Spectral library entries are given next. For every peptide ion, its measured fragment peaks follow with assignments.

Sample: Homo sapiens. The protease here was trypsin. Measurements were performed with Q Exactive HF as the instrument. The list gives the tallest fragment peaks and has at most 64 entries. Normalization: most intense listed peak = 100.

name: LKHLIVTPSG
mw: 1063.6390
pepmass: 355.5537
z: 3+
mz: [74.061, 76.040, 84.081, 86.097, 91.058, 110.072, 112.087, 115.087, 120.081, 129.102, 130.087, 136.076, 139.086, 141.066, 147.113, 157.097, 159.077, 161.097, 163.072, 173.129, 175.118, 177.091, 185.165, 187.072, 199.107, 199.180, 201.123, 214.696, 221.129, 227.103, 231.123, 242.113, 249.185, 251.150, 260.124, 261.156, 275.624, 285.010, 289.212, 332.728, 339.738, 341.181, 352.747, 353.736, 364.231, 373.081, 379.244, 389.270, 394.262, 403.269, 409.227, 459.278, 492.328, 522.310, 589.376, 593.374, 605.408, 637.339, 692.449, 704.479, 706.458]
i: [10.3, 29.4, 18.3, 89.4, 26.7, 5.0, 7.7, 3.3, 16.7, 44.6, 3.8, 5.0, 8.4, 4.8, 9.1, 3.4, 4.5, 4.1, 16.2, 5.1, 10.8, 19.9, 3.2, 8.7, 4.9, 5.5, 9.8, 5.3, 5.2, 3.5, 2.9, 12.2, 100.0, 4.4, 3.1, 4.3, 3.3, 48.5, 5.0, 2.8, 4.2, 5.2, 3.9, 4.1, 3.0, 8.0, 4.9, 5.4, 4.9, 9.9, 8.9, 5.2, 4.2, 10.9, 4.1, 10.1, 3.6, 5.0, 3.9, 4.8, 11.6]
ion: ["T immonium", "y1", "K-17 immonium", "L/I immonium", null, "H immonium", null, null, null, null, null, null, null, null, null, null, null, null, "y2", null, null, null, null, null, null, null, null, null, null, null, null, "y3-18", null, null, "y3", null, null, null, null, null, null, null, "b6^2+", null, "int(HLI)", null, "b3", null, "b7-18^2+", "b7^2+", null, null, "b4", null, null, null, "b5", null, null, "b6", null]
Assignment confidence: 0.99